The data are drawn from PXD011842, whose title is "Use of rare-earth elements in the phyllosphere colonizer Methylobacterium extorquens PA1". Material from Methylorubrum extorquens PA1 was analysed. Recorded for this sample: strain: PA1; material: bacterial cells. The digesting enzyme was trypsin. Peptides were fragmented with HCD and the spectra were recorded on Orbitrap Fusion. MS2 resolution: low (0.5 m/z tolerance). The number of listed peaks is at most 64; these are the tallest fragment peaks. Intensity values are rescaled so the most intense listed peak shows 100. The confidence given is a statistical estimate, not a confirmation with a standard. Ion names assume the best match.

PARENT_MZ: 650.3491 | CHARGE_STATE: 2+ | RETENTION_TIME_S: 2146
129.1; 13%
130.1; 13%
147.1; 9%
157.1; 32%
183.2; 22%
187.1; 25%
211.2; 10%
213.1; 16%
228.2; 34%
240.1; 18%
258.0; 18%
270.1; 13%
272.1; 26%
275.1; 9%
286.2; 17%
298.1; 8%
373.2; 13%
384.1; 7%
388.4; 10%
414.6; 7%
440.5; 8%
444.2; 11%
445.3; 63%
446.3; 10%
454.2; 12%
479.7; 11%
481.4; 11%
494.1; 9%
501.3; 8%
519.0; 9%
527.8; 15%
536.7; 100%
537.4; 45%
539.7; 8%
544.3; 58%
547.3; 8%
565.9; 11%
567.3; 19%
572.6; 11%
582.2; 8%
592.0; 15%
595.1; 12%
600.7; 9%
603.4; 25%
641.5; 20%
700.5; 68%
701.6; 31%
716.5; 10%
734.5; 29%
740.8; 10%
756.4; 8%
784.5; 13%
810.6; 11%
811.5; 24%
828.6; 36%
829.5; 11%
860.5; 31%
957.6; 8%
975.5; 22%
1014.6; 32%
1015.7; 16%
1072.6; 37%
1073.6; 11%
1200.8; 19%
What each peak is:
mz,ion
147.1,y1 +K
275.1,y2 +Q
388.4,y3 +L
445.3,y4 +G
544.3,y5 +V
700.5,y7 +GV
828.6,y8 +Q
414.6,y8++
957.6,y9 +E
1014.6,y10 +G
572.6,y11++ +E
1200.8,y12 +G
157.1,b2 +VG
286.2,b3 +E
756.4,b8
811.5,y8-NH3
454.2,b5-H2O
582.2,b6-H2O
444.2,a5
129.1,a2 or y1-H2O
641.5,precursor-H2O++
446.3,y4 isotope
701.6,y7 isotope
829.5,y8 isotope
1015.7,y10 isotope
Call: VGEGEQGVVGLQK
Match confidence: 0.99
PTMs: none
Molecular formula: C55H94N16O20
Cleavages seen: 11 of 12